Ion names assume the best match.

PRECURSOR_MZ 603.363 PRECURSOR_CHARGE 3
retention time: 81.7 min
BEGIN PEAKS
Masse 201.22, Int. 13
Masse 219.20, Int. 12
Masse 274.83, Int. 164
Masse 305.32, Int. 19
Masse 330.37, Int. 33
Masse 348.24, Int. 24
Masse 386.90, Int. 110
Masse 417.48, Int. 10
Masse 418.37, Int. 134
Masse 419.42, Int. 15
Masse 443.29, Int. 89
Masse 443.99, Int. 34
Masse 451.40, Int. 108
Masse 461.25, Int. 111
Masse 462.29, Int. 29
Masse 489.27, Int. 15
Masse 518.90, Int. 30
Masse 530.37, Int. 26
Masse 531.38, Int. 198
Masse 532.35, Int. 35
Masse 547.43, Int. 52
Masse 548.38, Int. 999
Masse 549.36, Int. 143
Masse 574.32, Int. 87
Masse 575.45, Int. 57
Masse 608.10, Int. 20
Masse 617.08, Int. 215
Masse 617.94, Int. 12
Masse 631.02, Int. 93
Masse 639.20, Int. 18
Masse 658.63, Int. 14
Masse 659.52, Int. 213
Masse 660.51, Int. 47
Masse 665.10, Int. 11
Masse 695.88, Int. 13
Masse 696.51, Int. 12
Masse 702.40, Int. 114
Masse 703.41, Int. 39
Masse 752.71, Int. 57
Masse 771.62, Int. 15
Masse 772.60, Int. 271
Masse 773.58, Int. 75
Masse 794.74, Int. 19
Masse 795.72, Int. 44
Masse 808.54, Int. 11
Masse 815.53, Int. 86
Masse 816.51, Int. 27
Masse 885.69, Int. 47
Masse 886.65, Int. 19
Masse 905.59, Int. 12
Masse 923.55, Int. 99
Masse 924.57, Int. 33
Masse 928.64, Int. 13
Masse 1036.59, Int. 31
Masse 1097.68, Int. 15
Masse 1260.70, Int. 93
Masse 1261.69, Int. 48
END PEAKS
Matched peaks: 548.38 -> y2, 772.60 -> b4, 659.52 -> b3, 531.38 -> b2 or y2-17, 274.83 -> y2(2+), 418.37 -> b1, 386.90 -> b4(2+), 451.40 -> y1, 923.55 -> y5, 1260.70 -> b8 or y8-17, 443.29 -> b5(2+), 773.58 -> b4 M+1, 660.51 -> b3 M+1, 885.69 -> b5, 924.57 -> y5 M+1, 330.37 -> b3(2+), 1036.59 -> y6, 518.90 -> y6(2+), 530.37 -> y2-18, 886.65 -> b5 M+1, 1097.68 -> b7, 419.42 -> b1 M+1, 808.54 -> y4
Possible peptides:
#1 (itraq8)-IIQLLDD(-h2o)YPK(itraq8): 65%
#2 (itraq8)-IIQLLD(-h2o)DYPK(itraq8): 25%
The peaks do not settle the modification site.

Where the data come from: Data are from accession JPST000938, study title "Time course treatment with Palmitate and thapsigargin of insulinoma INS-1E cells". Origin (species): Rattus rattus. Sample conditions: material: INS-1E insulinoma cells; strain: INS-1E. Digest: trypsin. The instrument in this experiment was LTQ Orbitrap Velos; ions were fragmented by CID. Fragment tolerance: 0.5 m/z.